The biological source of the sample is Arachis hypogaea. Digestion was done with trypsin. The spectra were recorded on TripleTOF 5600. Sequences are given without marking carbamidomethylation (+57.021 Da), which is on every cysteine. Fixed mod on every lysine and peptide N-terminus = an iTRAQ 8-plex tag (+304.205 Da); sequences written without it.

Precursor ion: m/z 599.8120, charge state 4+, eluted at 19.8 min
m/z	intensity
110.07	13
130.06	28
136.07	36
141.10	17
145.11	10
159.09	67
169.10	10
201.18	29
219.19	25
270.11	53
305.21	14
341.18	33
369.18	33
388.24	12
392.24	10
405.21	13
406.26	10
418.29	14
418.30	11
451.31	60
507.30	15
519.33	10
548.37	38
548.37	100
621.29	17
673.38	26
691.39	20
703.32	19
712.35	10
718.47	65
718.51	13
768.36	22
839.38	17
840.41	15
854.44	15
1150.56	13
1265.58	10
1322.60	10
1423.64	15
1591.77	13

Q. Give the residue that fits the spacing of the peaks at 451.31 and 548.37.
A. It works out to 97.06, which fits proline (P) (residue mass 97.05).

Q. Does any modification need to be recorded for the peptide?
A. Yep: deamidation on N4.

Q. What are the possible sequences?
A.
- LTHN[Deamidated]SYEDGTPAWAPK 0.95

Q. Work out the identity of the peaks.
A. y1 at 451.31, y2 at 548.37, b1 at 418.30, b2 at 519.33, b7 at 1150.56, b8 at 1265.58, b9 at 1322.60, b10 at 1423.64, b10(2+) at 712.35, b12 at 1591.77, b10-H2O(2+) at 703.32, H immonium at 110.07, Y immonium at 136.07, W immonium at 159.09

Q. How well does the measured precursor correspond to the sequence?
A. Computed m/z 599.8140, giving -3.4 ppm error.

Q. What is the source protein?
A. Dipeptidylpeptidase IV N-terminal domain-containing protein (Ahy_A08g038268, A0A445BT13), residues 646 to 661; the same sequence is also encoded elsewhere (other genes: 1).